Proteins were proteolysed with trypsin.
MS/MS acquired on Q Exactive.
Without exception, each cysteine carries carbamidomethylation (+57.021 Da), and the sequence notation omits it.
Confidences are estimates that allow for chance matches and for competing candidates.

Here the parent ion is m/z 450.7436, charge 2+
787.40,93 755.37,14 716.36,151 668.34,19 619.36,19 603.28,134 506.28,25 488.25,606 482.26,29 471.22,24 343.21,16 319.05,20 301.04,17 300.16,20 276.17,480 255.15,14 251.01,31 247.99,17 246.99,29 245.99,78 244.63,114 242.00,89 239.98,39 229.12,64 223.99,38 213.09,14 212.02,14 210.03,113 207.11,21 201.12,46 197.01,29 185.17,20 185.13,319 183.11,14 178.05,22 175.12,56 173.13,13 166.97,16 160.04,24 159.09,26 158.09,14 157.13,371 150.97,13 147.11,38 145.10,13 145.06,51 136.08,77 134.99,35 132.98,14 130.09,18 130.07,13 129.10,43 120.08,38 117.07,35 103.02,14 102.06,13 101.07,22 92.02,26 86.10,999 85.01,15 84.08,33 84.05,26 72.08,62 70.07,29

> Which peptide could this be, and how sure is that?
#1 LAIDPDTR (prob. 0.99)

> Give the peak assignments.
m/z 70.07: imm(P)
m/z 86.10: imm(L/I)
m/z 157.13: a2
m/z 158.09: y1-NH3
m/z 175.12: y1
m/z 185.13: b2
m/z 201.12: int. ID-CO
m/z 213.09: int. DP
m/z 229.12: int. ID
m/z 244.63: y4^2
m/z 276.17: y2
m/z 300.16: int. AID
m/z 471.22: y4-NH3
m/z 488.25: y4
m/z 603.28: y5
m/z 716.36: y6
m/z 787.40: y7

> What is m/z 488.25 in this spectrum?
At m/z 488.25: y4, corresponding to the last 4 residues (PDTR), charge 1+.

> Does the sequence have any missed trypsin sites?
Missed sites: 0.

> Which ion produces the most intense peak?
m/z 86.10, ion imm(L/I), the immonium ion of leucine or isoleucine.